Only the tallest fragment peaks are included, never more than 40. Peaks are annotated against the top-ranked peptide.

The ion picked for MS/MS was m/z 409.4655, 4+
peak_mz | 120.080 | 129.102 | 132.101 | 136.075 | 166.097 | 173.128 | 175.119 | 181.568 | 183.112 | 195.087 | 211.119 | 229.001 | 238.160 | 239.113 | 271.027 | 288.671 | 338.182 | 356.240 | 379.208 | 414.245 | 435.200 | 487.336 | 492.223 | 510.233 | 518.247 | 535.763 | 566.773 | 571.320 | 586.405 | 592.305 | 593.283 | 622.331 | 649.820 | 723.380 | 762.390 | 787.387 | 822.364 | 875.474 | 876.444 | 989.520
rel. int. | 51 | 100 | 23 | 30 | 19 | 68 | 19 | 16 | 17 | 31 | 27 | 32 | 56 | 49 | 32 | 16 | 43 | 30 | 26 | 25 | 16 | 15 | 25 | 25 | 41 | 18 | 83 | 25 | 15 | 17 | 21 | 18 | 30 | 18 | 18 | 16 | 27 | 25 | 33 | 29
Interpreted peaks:
| m/z | ion |
|---|---|
| 120.080 | immonium F |
| 136.075 | immonium Y |
| 175.119 | y1 |
| 211.119 | b2-17 |
| 338.182 | y2 |
| 356.240 | b3 |
| 518.247 | y8(2+) |
| 566.773 | y9(2+) |
| 822.364 | y6 |
Shortlist:
- ARKFPGRPEEEYR, 99%
Mods: none
Chemical formula: C72H111N23O21
Calculated monoisotopic mass: 1633.8325 Da
Error: +0.2 ppm
Cleavages seen: 6 of 12
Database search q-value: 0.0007
Precursor neutral mass: 1633.833 Da
Specificity: one end was not made by the enzyme
Stretches of unproven order: A1-K3, G6-R7, P8-E11

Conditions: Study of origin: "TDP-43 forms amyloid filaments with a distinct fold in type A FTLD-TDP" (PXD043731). Sample source (organism): Homo sapiens. Protease: chymotrypsin. Recorded with HCD fragmentation (instrument: Orbitrap Eclipse).